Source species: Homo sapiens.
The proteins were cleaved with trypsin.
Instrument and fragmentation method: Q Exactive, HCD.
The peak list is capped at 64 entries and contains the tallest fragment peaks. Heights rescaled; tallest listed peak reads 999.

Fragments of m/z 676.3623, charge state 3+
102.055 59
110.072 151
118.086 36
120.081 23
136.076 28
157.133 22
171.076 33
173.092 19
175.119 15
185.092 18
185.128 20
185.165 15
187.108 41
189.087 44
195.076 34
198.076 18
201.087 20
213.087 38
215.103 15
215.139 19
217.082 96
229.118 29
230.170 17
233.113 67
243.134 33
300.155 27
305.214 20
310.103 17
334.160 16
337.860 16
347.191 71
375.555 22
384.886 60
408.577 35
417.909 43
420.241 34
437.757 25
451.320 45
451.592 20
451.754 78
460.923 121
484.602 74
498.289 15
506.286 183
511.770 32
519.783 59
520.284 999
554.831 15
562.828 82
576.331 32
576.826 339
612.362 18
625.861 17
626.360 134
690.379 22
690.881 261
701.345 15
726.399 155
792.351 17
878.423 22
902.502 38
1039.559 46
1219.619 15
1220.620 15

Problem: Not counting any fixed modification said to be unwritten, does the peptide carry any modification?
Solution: Yes. Modification(s): a TMTpro tag on the N-terminus.

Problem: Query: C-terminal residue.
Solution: Valine (V)

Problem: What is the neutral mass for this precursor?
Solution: In daltons, 2026.065, from (m/z − 1.00728) × 3.

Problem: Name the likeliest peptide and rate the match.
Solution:
- (tmtpro)-DRPSAAHIVEALETDV, probability 99%

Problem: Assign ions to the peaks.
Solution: E immonium (102.055); H immonium (110.072); y1 (118.086); internal AL-CO (157.133); internal EA-CO (173.092); internal PS (185.092); internal AL (185.128); internal TD-CO (189.087); internal EA (201.087); y2-H2O (215.103); internal LE-CO (215.139); internal TD (217.082); internal VE (229.118); y2 (233.113); internal LE (243.134); internal VEA (300.155); whole tag (305.214); y3 (334.160); b1 (420.241); b6²⁺ (451.754); b7-NH3²⁺ (511.770); b7²⁺ (520.284); b8²⁺ (576.826); b9²⁺ (626.360); b10²⁺ (690.881); b11²⁺ (726.399); b6 (902.502); b7 (1039.559)

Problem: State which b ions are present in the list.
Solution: b1, b6, b7, b8, b9, b10 and b11.